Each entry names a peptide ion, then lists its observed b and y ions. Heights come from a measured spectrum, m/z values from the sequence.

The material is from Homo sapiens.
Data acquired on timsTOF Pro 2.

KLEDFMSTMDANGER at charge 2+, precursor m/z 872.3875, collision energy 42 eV
371.2289[0.308] <b3>
475.2259[0.320] <y4>
486.2558[1.000] <b4>
546.2631[0.314] <y5>
633.3243[0.751] <b5>
661.2900[0.858] <y6>
764.3647[0.379] <b6>
792.3305[0.503] <y7>
893.3782[0.337] <y8>
980.4102[0.645] <y9>
1111.4507[0.254] <y10>
1198.5118[0.296] <b10>
1258.5190[0.574] <y11>
1373.5460[0.414] <y12>
1502.5886[0.497] <y13>

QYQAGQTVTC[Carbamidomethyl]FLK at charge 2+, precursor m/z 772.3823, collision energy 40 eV
292.1292[0.624] <b2>
420.1878[0.545] <b3>
567.2960[0.994] <y4>
668.3436[1.000] <y5>
767.4120[0.427] <y6>
777.3526[0.494] <b7>
868.4597[0.371] <y7>
996.5183[0.635] <y8>
1053.5398[0.315] <y9>
1124.5769[0.612] <y10>
1252.6355[0.292] <y11>

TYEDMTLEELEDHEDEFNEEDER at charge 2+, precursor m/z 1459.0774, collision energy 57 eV
548.2311[1.000] <y4>
640.2283[0.487] <b5>
791.3166[0.646] <y6>
983.4026[0.372] <b8>
1067.4276[0.920] <y8>
1112.4452[0.540] <b9>
1182.4546[0.540] <y9>
1354.5719[0.363] <b11>

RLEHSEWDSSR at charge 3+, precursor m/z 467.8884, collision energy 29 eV
268.6506[1.000] <b4 2+>
349.1830[0.345] <y3>
399.2350[0.759] <b3>
464.2100[0.621] <y4>
536.2939[0.414] <b4>
650.2892[0.391] <y5>
752.3686[0.414] <b6>
779.3318[0.839] <y6>
866.3639[0.563] <y7>

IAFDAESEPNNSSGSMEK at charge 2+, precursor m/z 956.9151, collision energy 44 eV
332.1969[0.890] <b3>
447.2238[0.061] <b4>
494.2279[0.785] <y4>
518.2609[0.625] <b5>
647.3035[0.503] <b6>
725.3134[0.580] <y7>
734.3356[0.492] <b7>
839.3564[0.525] <y8>
863.3781[0.437] <b8>
953.3993[0.354] <y9>
1050.4520[1.000] <y10>
1074.4739[0.486] <b10>
1179.4946[0.569] <y11>
1266.5266[0.387] <y12>
1395.5692[0.470] <y13>
1466.6063[0.265] <y14>